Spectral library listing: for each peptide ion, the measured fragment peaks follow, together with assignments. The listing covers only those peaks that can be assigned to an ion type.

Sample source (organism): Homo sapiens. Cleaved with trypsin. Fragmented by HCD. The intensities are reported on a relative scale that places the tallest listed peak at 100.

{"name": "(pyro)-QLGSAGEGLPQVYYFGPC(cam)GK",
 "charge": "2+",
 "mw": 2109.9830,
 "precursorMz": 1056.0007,
 "productMz": [1315.605, 991.425, 828.367, 683.298, 665.305, 518.240, 497.236, 488.249, 479.224, 461.215, 440.214, 422.203, 369.176, 351.166, 325.187, 315.129, 244.091, 226.119, 204.135, 187.070, 136.076, 129.102, 120.081, 102.055],
 "intensity": [46, 27, 32, 9, 53, 86, 37, 11, 22, 34, 23, 80, 28, 100, 34, 9, 22, 43, 9, 9, 27, 10, 45, 9],
 "assignment": ["y11", "y8", "y7", "b8", "y6", "y5", "b6", "int. PQVY", "b6-H2O", "y4", "b5", "b5-H2O", "b4", "b4-H2O", "int. PQV", "int. AGEG", "int. GEG", "int. PQ", "y2", "int. GE", "immonium Y", "y1-H2O", "immonium F", "immonium E"]}
Match confidence: confident, 99%

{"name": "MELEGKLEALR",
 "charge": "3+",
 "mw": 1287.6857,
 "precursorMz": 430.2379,
 "productMz": [915.530, 786.487, 729.465, 601.370, 579.333, 570.327, 514.811, 488.285, 458.269, 449.263, 393.747, 365.236, 359.242, 288.205, 261.092, 243.135, 233.097, 225.124, 215.140, 186.125, 175.120, 104.054, 102.056],
 "intensity": [36, 69, 12, 81, 24, 35, 44, 58, 28, 51, 35, 10, 32, 8, 41, 26, 65, 10, 63, 37, 31, 100, 20],
 "assignment": ["y8", "y7", "y6", "y5", "y10++", "y10-H2O++", "y9++", "y4", "y8++", "y8-H2O++", "y7++", "y6++", "y3", "y2", "b2", "int. EL", "a2", "int. EL-H2O", "int. EL-CO", "int. GK", "y1", "immonium M", "immonium E"]}
Match confidence: confident, 99%

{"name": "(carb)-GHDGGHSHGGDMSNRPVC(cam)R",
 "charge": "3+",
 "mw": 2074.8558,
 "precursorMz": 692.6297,
 "productMz": [1057.385, 1019.489, 919.893, 862.379, 853.870, 833.869, 805.358, 736.828, 686.952, 686.622, 659.284, 624.783, 604.223, 575.255, 531.271, 510.247, 467.163, 410.142, 353.120, 310.114, 238.094, 210.099, 195.088, 175.119, 167.093, 110.072],
 "intensity": [21, 11, 51, 73, 8, 16, 21, 41, 71, 14, 24, 24, 13, 7, 18, 75, 10, 13, 36, 13, 26, 12, 23, 17, 16, 100],
 "assignment": ["b11", "y8", "y17++", "y16++", "y16-NH3++", "y15++", "y14++", "y13++", "parent-NH3+++", "parent-H2O+++", "y18+++", "y11++", "b6", "y16+++", "y4", "y8++", "b5", "b4", "b3", "int. HDG", "b2", "a2", "int. GH", "y1", "int. GH-CO", "immonium H"]}
Match confidence: confident, 99%